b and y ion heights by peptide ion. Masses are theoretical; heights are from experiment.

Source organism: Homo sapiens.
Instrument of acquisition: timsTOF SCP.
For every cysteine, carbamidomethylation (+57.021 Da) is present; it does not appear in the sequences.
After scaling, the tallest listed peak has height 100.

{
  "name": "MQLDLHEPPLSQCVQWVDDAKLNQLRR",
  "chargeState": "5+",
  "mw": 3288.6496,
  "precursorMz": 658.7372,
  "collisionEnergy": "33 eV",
  "ions": [[260.106, 49, "b2"], [331.220, 68, "y2"], [373.190, 46, "b3"], [434.205, 35, "b7^2+"], [464.296, 95, "y7^2+"], [482.731, 79, "b8^2+"], [488.217, 46, "b4"], [499.815, 58, "y8^2+"], [557.328, 45, "y9^2+"], [587.800, 54, "b10^2+"], [614.841, 43, "y10^2+"], [631.316, 28, "b11^2+"], [664.376, 21, "y11^2+"], [686.406, 58, "y5"], [695.345, 29, "b12^2+"], [738.360, 65, "b6"], [757.415, 77, "y12^2+"], [775.361, 100, "b13^2+"], [821.445, 79, "y13^2+"], [867.403, 32, "b7"], [950.994, 72, "y15^2+"], [998.622, 10, "y8"]]
}

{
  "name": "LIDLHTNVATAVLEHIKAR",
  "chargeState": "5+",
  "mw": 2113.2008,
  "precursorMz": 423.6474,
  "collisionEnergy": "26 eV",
  "ions": [[312.701, 44, "y5^2+"], [377.222, 69, "y6^2+"], [433.764, 100, "y7^2+"], [487.335, 61, "y4"], [489.274, 85, "b9^2+"], [592.345, 39, "b5"], [624.394, 23, "y5"], [906.504, 72, "b8"]]
}

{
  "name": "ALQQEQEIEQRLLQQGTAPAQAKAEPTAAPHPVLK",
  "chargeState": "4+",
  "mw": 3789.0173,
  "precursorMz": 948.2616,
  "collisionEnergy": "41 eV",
  "ions": [[260.197, 50, "y2"], [313.187, 47, "b3"], [441.246, 48, "b4"], [456.318, 35, "y4"], [570.288, 54, "b5"], [677.341, 60, "b11^2+"], [690.430, 24, "y6"], [698.347, 52, "b6"], [733.884, 54, "b12^2+"], [761.467, 50, "y7"], [790.426, 66, "b13^2+"], [863.486, 34, "y17^2+"], [899.005, 100, "y18^2+"], [940.473, 9, "b8"], [949.528, 27, "y19^2+"], [1030.604, 68, "y10"], [1042.068, 26, "y21^2+"], [1069.516, 53, "b9"], [1106.098, 43, "y22^2+"], [1159.647, 24, "y11"]]
}

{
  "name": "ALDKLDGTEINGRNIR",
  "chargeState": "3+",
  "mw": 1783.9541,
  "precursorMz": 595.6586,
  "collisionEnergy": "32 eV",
  "ions": [[288.203, 5, "y2"], [300.155, 9, "b3"], [308.188, 5, "y5^2+"], [357.195, 9, "b7^2+"], [365.209, 7, "y6^2+"], [402.246, 8, "y3"], [421.751, 8, "y7^2+"], [428.250, 9, "b4"], [472.240, 10, "b9^2+"], [486.273, 8, "y8^2+"], [528.782, 3, "b10^2+"], [536.797, 8, "y9^2+"], [541.334, 28, "b5"], [558.347, 3, "y4"], [565.307, 32, "y10^2+"], [614.314, 9, "b12^2+"], [615.369, 5, "y5"], [622.821, 100, "y11^2+"], [656.361, 9, "b6"], [679.363, 22, "y12^2+"], [692.365, 7, "b13^2+"], [713.383, 14, "b7"], [729.411, 5, "y6"], [743.410, 42, "y13^2+"], [749.386, 4, "b14^2+"], [800.924, 15, "y14^2+"], [805.928, 6, "b15^2+"], [814.430, 2, "b8"], [842.495, 8, "y7"], [857.466, 6, "y15^2+"], [943.473, 6, "b9"], [971.538, 1, "y8"], [1056.557, 5, "b10"], [1072.586, 1, "y9"], [1129.607, 3, "y10"], [1170.600, 1, "b11"], [1227.622, 3, "b12"]]
}

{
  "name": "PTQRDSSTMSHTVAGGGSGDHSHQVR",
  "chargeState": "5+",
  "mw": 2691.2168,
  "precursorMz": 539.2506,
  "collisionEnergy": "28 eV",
  "ions": [[274.187, 21, "y2"], [313.672, 60, "y5^2+"], [382.202, 36, "y6^2+"], [402.246, 9, "y3"], [437.207, 22, "b8^2+"], [468.226, 42, "y8^2+"], [483.267, 24, "b4"], [511.742, 20, "y9^2+"], [539.305, 100, "y4"], [546.243, 45, "b10^2+"], [568.763, 34, "y11^2+"], [597.274, 32, "y12^2+"], [614.772, 43, "b11^2+"], [626.337, 33, "y5"], [632.792, 29, "y13^2+"], [665.296, 28, "b12^2+"], [685.326, 35, "b6"], [732.851, 44, "y15^2+"], [763.396, 12, "y6"], [873.406, 32, "b8"], [879.397, 22, "b18^2+"], [935.444, 25, "y8"], [1004.456, 19, "y20^2+"], [1022.476, 19, "y9"], [1077.467, 14, "b22^2+"], [1091.479, 27, "b10"]]
}

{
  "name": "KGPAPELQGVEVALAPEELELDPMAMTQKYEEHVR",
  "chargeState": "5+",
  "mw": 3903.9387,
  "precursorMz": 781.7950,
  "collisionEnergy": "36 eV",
  "ions": [[354.214, 21, "b4"], [411.229, 33, "b8^2+"], [411.246, 60, "y3"], [439.740, 94, "b9^2+"], [451.266, 51, "b5"], [489.274, 35, "b10^2+"], [540.289, 70, "y4"], [544.778, 36, "y8^2+"], [553.796, 63, "b11^2+"], [580.309, 37, "b6"], [595.302, 57, "y9^2+"], [603.330, 85, "b12^2+"], [638.848, 100, "b13^2+"], [660.822, 37, "y10^2+"], [669.331, 44, "y5"], [693.393, 50, "b7"], [695.390, 97, "b14^2+"], [696.340, 79, "y11^2+"], [730.909, 23, "b15^2+"], [761.861, 51, "y12^2+"], [810.387, 55, "y13^2+"], [821.452, 38, "b8"], [832.395, 45, "y6"], [867.901, 42, "y14^2+"], [878.473, 46, "b9"], [908.478, 45, "b18^2+"], [924.443, 85, "y15^2+"], [960.490, 28, "y7"], [977.541, 15, "b10"], [988.964, 30, "y16^2+"], [1045.506, 32, "y17^2+"], [1088.548, 29, "y8"], [1106.584, 39, "b11"], [1276.690, 28, "b13"]]
}